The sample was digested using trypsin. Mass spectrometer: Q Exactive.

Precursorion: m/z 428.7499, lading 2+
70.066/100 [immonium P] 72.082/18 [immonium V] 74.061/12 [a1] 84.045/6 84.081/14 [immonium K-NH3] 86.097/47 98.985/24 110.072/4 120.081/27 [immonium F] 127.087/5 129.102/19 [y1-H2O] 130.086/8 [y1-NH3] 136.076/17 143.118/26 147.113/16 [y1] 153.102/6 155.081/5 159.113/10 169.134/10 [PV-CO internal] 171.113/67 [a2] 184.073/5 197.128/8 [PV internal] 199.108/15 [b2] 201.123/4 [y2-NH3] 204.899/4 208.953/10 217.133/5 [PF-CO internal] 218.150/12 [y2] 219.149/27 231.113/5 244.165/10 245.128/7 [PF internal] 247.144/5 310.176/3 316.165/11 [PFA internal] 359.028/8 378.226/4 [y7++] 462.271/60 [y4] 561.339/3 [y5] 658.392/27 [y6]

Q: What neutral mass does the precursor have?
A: 855.485 Da, i.e. (m/z − 1.00728) × 2.

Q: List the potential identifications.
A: TPPVPFAK, probability 0.99